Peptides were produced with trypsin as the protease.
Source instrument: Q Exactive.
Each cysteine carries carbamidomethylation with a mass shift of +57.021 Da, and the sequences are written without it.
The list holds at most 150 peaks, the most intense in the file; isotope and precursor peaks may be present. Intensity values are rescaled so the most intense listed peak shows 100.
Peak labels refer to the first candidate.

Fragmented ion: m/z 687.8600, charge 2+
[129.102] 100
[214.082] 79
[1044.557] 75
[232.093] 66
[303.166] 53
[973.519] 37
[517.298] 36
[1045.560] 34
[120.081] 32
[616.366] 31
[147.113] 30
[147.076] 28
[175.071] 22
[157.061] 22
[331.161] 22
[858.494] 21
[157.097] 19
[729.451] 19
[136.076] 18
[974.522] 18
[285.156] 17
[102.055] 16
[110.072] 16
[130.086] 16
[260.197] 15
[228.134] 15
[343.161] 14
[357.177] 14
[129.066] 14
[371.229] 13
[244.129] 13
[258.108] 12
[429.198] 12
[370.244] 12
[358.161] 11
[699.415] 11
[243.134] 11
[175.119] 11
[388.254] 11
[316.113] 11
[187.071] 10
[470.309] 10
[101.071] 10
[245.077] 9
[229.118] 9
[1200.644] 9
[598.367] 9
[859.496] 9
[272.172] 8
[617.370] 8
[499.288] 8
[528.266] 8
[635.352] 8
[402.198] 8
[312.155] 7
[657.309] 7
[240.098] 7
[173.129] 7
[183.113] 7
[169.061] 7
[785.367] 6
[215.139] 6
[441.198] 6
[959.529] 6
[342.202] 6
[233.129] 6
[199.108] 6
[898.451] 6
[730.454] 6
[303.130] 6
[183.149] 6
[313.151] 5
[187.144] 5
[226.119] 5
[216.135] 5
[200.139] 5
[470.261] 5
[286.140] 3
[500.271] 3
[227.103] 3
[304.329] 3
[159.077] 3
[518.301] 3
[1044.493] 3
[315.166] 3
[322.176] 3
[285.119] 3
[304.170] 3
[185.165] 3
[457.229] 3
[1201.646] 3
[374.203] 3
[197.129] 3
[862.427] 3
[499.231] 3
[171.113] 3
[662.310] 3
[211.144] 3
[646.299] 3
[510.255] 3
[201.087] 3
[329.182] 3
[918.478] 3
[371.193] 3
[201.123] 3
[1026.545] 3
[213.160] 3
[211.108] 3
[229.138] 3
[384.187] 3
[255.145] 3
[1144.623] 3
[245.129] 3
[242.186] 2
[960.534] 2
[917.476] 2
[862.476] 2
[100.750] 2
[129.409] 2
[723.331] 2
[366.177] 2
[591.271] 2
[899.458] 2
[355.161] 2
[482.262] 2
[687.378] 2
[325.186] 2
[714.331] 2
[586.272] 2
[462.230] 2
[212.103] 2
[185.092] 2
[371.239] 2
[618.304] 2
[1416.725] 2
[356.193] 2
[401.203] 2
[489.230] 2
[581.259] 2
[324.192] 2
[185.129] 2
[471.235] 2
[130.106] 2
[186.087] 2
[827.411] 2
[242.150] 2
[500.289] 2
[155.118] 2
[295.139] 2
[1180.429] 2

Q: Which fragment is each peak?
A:
mz,ion
147.113,y1
260.197,y2
388.254,y3
517.298,y4
616.366,y5
729.451,y6
858.494,y7
973.519,y8
1044.557,y9
1200.644,y11
175.071,b2
232.093,b3
331.161,b4
402.198,b5
129.102,y1-H2O
130.086,y1-NH3
242.186,y2-H2O
370.244,y3-H2O
371.229,y3-NH3
499.288,y4-H2O
500.271,y4-NH3
1026.545,y9-H2O
157.061,b2-H2O
214.082,b3-H2O
313.151,b4-H2O
384.187,b5-H2O
147.076,a2
303.166,a4
374.203,a5
157.097,GV internal
159.077,AD-CO internal
171.113,VA internal
185.165,LV-CO internal
187.071,AD internal
201.123,VE-CO internal
211.108,VE-H2O internal
213.160,LV internal
215.139,EL-CO internal
226.119,SGV-H2O internal
228.134,GVA internal
229.118,VE internal
240.098,EQ-H2O internal
242.150,QI internal
243.134,EL internal
244.129,SGV internal
245.077,DE internal
258.108,EQ internal
286.140,VAD internal
315.166,SGVA internal
316.113,ADE internal
324.192,ELV-H2O internal
342.202,ELV internal
343.161,GVAD internal
357.177,VEQ internal
358.161,DEL internal
371.193,EQI internal
429.198,ADEL internal
457.229,DELV internal
470.261,LVEQ internal
101.071,Imm-Q
102.055,Imm-E
130.106,y1-H2O isotope
229.138,GVA internal isotope
304.170,a4 isotope
500.289,y4-H2O isotope
518.301,y4 isotope
617.370,y5 isotope
730.454,y6 isotope
859.496,y7 isotope
974.522,y8 isotope
1045.560,y9 isotope
1201.646,y11 isotope

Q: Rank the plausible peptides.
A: {"SSGVADELVEQIK": "confident"}

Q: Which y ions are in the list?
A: y1, y2, y3, y4, y5, y6, y7, y8, y9 and y11.

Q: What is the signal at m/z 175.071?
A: m/z: 175.071 | Ion: b2 | Description: the first 2 residues (SS), charge 1+

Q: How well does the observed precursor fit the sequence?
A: Theoretical m/z = 687.8592, thus error = +1.2 ppm.

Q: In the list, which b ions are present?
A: b2, b3, b4 and b5.